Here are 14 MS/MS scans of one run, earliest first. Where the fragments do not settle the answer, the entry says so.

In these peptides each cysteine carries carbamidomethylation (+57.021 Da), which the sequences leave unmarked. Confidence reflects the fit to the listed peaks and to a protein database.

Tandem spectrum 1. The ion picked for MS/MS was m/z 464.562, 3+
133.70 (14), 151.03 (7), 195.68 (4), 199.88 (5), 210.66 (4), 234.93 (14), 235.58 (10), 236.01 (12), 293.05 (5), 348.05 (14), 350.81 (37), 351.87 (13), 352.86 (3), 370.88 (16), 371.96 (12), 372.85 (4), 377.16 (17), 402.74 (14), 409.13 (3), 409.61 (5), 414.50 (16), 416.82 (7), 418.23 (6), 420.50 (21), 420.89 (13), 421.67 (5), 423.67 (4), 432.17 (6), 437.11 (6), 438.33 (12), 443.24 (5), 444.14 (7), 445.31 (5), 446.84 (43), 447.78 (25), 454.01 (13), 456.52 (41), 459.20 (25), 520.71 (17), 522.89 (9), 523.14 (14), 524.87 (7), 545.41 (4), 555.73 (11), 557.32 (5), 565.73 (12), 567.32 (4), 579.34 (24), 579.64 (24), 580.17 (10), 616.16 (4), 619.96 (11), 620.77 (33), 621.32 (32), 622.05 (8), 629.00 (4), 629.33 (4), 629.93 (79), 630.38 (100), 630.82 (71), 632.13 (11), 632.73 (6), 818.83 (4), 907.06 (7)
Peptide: no reliable match

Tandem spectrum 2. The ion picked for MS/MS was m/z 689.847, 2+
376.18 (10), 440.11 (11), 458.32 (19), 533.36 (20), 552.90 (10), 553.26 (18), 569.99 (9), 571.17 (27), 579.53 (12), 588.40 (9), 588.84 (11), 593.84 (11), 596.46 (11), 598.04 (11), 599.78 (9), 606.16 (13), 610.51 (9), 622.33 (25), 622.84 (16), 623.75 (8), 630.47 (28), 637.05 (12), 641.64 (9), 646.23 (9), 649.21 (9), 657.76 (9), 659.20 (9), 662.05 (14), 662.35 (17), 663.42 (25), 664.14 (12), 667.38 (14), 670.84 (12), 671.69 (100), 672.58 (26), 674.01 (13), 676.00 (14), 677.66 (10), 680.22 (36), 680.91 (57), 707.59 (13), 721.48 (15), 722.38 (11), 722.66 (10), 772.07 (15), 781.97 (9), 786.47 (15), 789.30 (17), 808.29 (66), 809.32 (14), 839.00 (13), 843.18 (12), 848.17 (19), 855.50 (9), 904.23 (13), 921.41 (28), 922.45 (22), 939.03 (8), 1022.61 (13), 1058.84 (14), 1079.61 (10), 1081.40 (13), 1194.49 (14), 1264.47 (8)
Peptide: AIDGTLSVM[+15.9949]VGGDK (99%)
Protein match: 2-hydroxy-3-oxopropionate reductase (garR, P0ABQ2) | Location: 127-140
Matched peaks:
* 376.18 = y4
* 622.33 = y6
* 721.48 = y7
* 808.29 = y8
* 921.41 = y9
* 1022.61 = y10
* 1079.61 = y11
* 1194.49 = y12
* 598.04 = y12^2+
* 458.32 = b5
* 571.17 = b6
* 440.11 = b5-H2O
* 553.26 = b6-H2O
* 680.91 = parent-H2O^2+
* 809.32 = y8 13C

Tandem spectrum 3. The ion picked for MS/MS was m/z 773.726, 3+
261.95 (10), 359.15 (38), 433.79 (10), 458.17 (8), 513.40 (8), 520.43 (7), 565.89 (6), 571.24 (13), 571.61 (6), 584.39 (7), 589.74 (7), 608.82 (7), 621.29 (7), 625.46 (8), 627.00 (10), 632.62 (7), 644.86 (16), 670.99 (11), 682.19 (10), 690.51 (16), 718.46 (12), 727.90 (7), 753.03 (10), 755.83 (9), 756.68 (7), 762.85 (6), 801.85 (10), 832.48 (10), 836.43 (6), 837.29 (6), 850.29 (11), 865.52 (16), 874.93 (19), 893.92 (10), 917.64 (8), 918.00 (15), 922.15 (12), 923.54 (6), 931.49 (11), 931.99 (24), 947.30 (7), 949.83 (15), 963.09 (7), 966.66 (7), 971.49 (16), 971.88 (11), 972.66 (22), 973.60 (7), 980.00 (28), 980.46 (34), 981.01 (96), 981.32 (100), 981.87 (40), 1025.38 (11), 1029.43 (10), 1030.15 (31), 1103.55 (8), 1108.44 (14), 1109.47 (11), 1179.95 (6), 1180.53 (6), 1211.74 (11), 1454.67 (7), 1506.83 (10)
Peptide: LVYDQAFLQHAHTDRYVSR (90%)
Protein match: Uncharacterized protein YecR (yecR, P76308) | Location: 36-54
Matched peaks:
* 261.95 = y2
* 621.29 = y10^2+
* 972.66 = y16^2+
* 1103.55 = y18^2+
* 690.51 = b6
* 837.29 = b7
* 762.85 = b13^2+
* 980.46 = b16^2+
* 1029.43 = b17^2+
* 1506.83 = b13-H2O

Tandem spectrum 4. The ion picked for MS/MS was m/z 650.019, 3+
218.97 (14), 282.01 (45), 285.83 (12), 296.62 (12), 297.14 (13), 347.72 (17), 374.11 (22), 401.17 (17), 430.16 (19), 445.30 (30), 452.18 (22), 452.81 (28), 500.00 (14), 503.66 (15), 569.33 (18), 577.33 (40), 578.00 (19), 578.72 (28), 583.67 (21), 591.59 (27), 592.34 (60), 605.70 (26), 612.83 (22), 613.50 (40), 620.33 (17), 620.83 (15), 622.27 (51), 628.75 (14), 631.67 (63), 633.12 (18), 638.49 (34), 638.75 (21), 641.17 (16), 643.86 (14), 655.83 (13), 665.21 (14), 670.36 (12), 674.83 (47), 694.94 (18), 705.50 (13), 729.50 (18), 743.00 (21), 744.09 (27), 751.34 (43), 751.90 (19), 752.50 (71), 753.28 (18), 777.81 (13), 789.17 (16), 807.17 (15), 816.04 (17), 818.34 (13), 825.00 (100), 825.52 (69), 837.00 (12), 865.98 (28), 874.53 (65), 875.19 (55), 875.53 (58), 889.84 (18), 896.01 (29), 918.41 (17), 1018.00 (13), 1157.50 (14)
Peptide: LSVFNYAHLPTIFAAQR (99%)
Protein match: Oxygen-independent coproporphyrinogen III oxidase (hemN, P32131) | Location: 237-253
Matched peaks:
* 374.11 = y3
* 445.30 = y4
* 592.34 = y5
* 705.50 = y6
* 452.18 = y8^2+
* 577.33 = y10^2+
* 612.83 = y11^2+
* 751.34 = y13^2+
* 825.00 = y14^2+
* 874.53 = y15^2+
* 583.67 = y15^3+
* 918.41 = y16^2+
* 622.27 = b11^2+
* 752.50 = b13^2+

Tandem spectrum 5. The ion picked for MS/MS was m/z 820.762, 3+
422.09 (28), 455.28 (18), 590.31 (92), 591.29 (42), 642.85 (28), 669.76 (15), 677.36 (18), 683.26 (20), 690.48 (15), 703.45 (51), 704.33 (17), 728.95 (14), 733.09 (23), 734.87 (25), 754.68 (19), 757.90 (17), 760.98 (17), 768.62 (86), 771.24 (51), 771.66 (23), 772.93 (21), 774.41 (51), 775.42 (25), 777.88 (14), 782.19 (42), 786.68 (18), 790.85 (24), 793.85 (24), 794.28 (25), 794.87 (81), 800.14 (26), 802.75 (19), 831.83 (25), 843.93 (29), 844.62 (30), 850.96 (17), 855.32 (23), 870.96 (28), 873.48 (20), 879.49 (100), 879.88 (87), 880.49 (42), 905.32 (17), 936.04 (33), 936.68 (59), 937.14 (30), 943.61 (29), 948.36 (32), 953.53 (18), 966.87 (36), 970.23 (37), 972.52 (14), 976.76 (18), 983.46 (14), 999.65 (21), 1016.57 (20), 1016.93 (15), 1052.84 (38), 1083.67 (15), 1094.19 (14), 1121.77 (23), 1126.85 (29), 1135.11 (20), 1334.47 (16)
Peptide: AFPETAATGGIIESELVAIPAM[+15.9949]QK (90%)
Matched peaks:
* 422.09 = y3
* 590.31 = y5
* 703.45 = y6
* 774.41 = y7
* 873.48 = y8
* 1121.77 = y22^2+
* 1016.57 = b11
* 794.87 = b16^2+
* 843.93 = b17^2+
* 879.49 = b18^2+
* 936.04 = b19^2+
* 728.95 = b15-H2O^2+
* 591.29 = y5 13C
* 704.33 = y6 13C
* 775.42 = y7 13C

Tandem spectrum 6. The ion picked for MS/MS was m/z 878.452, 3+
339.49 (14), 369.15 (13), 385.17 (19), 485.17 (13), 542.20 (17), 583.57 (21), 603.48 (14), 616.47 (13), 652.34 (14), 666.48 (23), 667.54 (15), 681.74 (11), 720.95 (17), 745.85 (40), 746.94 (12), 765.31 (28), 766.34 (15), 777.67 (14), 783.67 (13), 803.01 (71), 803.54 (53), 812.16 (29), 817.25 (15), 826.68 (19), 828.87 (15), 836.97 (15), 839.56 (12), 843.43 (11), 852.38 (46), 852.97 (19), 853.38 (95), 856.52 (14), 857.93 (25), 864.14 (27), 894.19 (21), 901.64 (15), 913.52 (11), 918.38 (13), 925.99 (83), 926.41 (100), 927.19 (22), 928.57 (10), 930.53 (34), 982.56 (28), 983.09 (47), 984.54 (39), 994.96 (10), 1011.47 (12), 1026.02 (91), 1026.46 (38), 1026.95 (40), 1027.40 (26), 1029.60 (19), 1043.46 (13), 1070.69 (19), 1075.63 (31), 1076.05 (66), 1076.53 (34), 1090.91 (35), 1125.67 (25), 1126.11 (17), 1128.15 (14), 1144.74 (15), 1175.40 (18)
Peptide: ADVVVVSIFVNPM[+15.9949]QFDRPEDLAR (90%)
Protein match: Pantothenate synthetase (panC, Q8X930) | Location: 48-70
Matched peaks:
* 603.48 = y5
* 856.52 = y7
* 745.85 = y12^2+
* 803.01 = y13^2+
* 852.38 = y14^2+
* 926.41 = y15^2+
* 982.56 = y16^2+
* 1026.02 = y17^2+
* 1075.63 = y18^2+
* 385.17 = b4
* 930.53 = b9
* 1029.60 = b10
* 652.34 = b7-H2O
* 783.67 = y20^3+ or b8

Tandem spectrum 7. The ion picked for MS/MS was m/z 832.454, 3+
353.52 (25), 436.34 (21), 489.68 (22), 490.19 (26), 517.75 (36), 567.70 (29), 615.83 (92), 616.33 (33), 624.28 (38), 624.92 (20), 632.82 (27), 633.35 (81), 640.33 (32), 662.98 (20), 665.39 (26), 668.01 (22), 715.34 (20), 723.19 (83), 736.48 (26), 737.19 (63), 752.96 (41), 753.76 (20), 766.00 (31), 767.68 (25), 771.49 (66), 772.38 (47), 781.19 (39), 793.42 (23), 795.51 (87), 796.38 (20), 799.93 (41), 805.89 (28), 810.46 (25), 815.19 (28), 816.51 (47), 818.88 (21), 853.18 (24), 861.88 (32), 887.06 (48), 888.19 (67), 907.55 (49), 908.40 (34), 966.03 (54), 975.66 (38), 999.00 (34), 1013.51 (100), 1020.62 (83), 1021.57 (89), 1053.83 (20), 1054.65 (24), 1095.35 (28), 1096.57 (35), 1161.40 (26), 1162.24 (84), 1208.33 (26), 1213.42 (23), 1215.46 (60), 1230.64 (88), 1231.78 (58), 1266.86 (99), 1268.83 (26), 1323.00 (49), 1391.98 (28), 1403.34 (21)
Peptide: LEGRDPNTLVGLPLIALCQM[+15.9949]LR (90%)
Protein match: 7-methyl-GTP pyrophosphatase (yceF, P58626) | Location: 164-185
Matched peaks:
* 723.19 = y5
* 907.55 = y7
* 1230.64 = y10
* 633.35 = b12^2+
* 887.06 = b17^2+
* 1161.40 = b21^2+
* 567.70 = y9^2+ or b11-H2O^2+
* 1020.62 = y8 or y18^2+
* 908.40 = y7 13C
* 1231.78 = y10 13C

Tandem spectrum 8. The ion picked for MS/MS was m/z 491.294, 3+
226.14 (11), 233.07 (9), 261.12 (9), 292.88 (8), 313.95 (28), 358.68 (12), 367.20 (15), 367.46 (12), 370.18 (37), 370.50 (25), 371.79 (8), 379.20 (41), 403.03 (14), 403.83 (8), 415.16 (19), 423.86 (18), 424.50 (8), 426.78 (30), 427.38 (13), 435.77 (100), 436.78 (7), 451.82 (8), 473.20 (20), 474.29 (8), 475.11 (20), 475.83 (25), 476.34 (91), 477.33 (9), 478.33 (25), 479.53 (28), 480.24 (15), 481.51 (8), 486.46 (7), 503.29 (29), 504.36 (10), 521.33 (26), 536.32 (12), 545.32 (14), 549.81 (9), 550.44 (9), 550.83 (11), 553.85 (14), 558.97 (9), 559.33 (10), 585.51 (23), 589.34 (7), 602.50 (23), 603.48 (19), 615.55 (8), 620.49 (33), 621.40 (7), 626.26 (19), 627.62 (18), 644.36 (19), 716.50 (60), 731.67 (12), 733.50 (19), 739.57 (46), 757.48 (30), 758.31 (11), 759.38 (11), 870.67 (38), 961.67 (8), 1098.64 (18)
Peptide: MILGKTIAELNLR (90%)
Protein match: Tyrosine-protein kinase etk (etk, Q8XC28) | Location: 98-110
Matched peaks:
* 358.68 = y6^2+
* 757.48 = b7
* 379.20 = b7^2+
* 479.53 = b9^2+
* 370.18 = b7-H2O^2+
* 626.26 = y5-H2O or b6-H2O
* 644.36 = y5 or b6
* 758.31 = b7 13C

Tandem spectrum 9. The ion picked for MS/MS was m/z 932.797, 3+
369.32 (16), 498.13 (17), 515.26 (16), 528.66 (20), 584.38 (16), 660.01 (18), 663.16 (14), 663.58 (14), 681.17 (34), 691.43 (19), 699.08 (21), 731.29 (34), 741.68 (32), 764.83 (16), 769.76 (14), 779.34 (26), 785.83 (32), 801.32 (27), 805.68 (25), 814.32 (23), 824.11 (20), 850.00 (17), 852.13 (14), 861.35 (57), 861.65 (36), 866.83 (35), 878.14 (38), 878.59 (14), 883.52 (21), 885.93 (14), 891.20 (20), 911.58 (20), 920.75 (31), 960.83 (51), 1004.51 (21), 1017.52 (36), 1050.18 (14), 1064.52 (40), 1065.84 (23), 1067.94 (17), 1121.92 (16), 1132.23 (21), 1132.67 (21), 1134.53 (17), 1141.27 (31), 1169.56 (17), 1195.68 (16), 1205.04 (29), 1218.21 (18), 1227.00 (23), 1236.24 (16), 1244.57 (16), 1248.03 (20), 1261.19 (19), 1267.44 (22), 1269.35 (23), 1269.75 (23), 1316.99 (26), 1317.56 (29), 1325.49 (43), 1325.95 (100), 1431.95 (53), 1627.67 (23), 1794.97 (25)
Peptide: VDPQWAIHYSLAYTSWSQFQQLK (90%)
Protein match: Long-chain fatty acid transport protein (fadL, Q8XCN6) | Location: 308-330
Matched peaks:
* 663.58 = y5
* 878.14 = y7
* 1064.52 = y8
* 861.65 = y21^3+
* 691.43 = b12^2+
* 866.83 = b15^2+
* 1067.94 = b18^2+
* 1141.27 = b19^2+
* 1205.04 = b20^2+
* 1269.35 = b21^2+
* 1325.95 = b22^2+
* 1134.53 = y9-NH3
* 1132.23 = b19-H2O^2+
* 1169.56 = a10

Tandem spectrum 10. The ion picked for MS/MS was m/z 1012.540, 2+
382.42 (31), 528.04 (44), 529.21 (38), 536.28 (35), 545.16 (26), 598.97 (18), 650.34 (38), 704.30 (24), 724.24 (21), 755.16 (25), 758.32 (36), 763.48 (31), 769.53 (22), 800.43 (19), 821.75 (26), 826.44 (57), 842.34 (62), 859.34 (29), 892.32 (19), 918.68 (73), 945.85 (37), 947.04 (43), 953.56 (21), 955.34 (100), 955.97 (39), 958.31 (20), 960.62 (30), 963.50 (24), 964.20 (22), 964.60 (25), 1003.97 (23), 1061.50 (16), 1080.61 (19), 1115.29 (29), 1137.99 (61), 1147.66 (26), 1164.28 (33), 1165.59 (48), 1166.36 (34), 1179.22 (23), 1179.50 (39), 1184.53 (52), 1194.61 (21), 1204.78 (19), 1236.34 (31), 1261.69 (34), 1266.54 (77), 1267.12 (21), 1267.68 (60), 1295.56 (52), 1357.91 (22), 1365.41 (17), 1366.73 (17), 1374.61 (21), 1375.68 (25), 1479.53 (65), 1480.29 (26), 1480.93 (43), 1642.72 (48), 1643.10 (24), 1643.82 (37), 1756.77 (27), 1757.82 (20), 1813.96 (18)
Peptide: FSNFIINKPFSAINNAAR (90%)
Protein match: Threonine dehydratase operon activator protein (tdcR, A0A9Q6ZH89) | Location: 46-63
Matched peaks:
* 545.16 = y5
* 963.50 = y9
* 964.60 = b8
* 1061.50 = b9
* 1295.56 = b11
* 1366.73 = b12
* 704.30 = b6-H2O

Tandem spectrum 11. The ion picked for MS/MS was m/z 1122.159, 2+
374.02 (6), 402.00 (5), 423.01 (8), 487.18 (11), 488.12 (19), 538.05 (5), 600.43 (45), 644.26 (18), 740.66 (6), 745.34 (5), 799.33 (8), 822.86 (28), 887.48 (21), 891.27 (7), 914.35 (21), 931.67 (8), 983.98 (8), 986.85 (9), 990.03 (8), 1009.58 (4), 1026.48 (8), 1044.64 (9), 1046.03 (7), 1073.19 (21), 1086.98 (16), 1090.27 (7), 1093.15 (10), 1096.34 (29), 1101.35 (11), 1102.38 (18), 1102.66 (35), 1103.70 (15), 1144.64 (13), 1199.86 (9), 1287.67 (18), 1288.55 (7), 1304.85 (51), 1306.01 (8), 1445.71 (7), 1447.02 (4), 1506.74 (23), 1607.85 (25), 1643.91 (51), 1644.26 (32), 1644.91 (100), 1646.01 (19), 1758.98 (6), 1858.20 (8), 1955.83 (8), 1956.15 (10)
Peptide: IIM[+15.9949]LIPTGTSVGLTSVSLGVIR (90%)
Protein match: Phosphate acetyltransferase (pta, P0A9M8) | Location: 4-25
Matched peaks:
* 644.26 = y6
* 931.67 = y9
* 1044.64 = y10
* 1101.35 = y11
* 1287.67 = y13
* 1445.71 = y15
* 1643.91 = y17
* 822.86 = y17^2+
* 374.02 = b3
* 487.18 = b4
* 600.43 = b5
* 1199.86 = b12
* 1956.15 = b20
* 914.35 = y9-NH3
* 1288.55 = y13 13C

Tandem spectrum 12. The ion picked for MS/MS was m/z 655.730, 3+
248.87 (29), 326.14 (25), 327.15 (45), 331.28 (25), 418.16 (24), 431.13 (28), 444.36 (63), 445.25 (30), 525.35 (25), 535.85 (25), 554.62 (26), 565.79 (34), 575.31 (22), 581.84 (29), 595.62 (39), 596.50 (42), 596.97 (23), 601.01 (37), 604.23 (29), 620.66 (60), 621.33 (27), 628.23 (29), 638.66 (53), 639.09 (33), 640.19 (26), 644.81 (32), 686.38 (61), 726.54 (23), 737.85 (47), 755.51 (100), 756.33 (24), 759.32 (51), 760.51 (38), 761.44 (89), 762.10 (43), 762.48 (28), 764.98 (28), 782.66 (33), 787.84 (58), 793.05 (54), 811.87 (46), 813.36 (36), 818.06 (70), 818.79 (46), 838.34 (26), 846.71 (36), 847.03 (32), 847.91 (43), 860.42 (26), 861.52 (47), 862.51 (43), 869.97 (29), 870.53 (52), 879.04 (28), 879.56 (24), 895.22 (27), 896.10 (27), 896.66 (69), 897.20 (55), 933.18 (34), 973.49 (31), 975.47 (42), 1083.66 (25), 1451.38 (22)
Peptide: ILVLGVGNILLTDEAIGVR (99%)
Protein match: Hydrogenase 2 maturation protease (hybD, P37182) | Location: 3-21
Matched peaks:
* 331.28 = y3
* 444.36 = y4
* 759.32 = y7
* 860.42 = y8
* 973.49 = y9
* 686.38 = y13^2+
* 869.97 = y17^2+
* 326.14 = b3
* 248.87 = b5^2+
* 595.62 = b6
* 879.56 = b9
* 604.23 = b12^2+
* 761.44 = b15^2+
* 818.06 = b16^2+
* 846.71 = b17^2+
* 896.10 = b18^2+
* 431.13 = y8^2+ or b9-H2O^2+

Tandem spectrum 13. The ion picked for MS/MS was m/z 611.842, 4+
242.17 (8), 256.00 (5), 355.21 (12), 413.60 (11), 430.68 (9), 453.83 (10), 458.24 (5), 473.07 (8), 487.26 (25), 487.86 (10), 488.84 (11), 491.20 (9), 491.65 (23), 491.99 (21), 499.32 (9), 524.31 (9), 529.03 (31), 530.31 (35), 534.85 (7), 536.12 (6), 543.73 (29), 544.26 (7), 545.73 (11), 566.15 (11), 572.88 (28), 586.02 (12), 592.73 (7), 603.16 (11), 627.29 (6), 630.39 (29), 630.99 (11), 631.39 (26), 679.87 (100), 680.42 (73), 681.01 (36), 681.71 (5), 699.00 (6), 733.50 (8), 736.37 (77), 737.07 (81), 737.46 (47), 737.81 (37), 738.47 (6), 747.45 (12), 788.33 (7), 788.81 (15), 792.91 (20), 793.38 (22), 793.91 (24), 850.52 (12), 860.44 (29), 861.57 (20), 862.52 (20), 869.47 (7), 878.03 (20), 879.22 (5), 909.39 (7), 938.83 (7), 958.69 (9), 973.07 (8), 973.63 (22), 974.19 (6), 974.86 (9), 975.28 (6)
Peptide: KLFDDAGLILVDFKLEFGLYK (99%)
Protein match: Phosphoribosylaminoimidazole-succinocarboxamide synthase (purC, P0A7D9) | Location: 164-184
Matched peaks:
* 627.29 = y5
* 869.47 = y7
* 499.32 = y8^2+
* 572.88 = y9^2+
* 630.39 = y10^2+
* 679.87 = y11^2+
* 453.83 = y11^3+
* 736.37 = y12^2+
* 793.38 = y13^2+
* 529.03 = y13^3+
* 878.03 = y15^2+
* 586.02 = y15^3+
* 242.17 = b2
* 747.45 = b7
* 860.44 = b8
* 430.68 = b8^2+
* 973.63 = b9
* 543.73 = b10^2+
* 788.81 = b14^2+
* 909.39 = b16^2+
* 534.85 = b10-H2O^2+
* 487.26 = b4-NH3 or b9^2+
* 861.57 = b8 13C

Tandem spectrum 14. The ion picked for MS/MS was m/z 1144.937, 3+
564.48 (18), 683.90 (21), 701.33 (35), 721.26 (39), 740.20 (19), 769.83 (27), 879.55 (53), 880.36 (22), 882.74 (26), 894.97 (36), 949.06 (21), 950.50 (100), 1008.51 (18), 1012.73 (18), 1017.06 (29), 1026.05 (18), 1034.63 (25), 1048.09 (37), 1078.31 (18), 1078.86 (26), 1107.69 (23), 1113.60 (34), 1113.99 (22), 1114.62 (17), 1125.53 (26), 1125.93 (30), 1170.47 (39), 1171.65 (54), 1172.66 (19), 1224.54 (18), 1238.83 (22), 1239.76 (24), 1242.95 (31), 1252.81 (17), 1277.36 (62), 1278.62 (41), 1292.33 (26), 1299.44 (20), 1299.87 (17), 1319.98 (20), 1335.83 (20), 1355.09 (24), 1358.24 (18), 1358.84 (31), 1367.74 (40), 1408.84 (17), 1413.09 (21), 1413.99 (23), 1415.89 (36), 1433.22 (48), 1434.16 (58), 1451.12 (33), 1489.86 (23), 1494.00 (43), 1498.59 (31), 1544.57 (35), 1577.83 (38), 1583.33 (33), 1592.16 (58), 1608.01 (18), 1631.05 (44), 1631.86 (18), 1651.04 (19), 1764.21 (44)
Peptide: ILIVEDDTLLLQGLILAAQTEGYACDGVTTAR (90%)
Protein match: Two-component regulatory system response regulator BasR (basR, Q8XDU4) | Location: 3-34
Matched peaks:
* 879.55 = y8
* 950.50 = y9
* 1113.60 = y10
* 1170.47 = y11
* 1299.44 = y12
* 949.06 = y18^2+
* 1433.22 = y27^2+
* 1012.73 = b9
* 1125.93 = b10
* 1238.83 = b11
* 1017.06 = b19^2+
* 1107.69 = b10-H2O
* 880.36 = y8 13C

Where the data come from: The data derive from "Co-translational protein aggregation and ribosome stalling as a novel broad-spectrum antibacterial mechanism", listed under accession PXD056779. Source species: Escherichia coli. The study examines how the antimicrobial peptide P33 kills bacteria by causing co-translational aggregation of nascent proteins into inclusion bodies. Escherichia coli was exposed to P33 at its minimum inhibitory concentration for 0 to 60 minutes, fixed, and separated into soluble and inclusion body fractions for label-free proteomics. Sample conditions: material: cells. Digested with trypsin. Acquisition instrument: LTQ Orbitrap Elite. Fragments were measured at unit resolution, so match them within 0.5 m/z.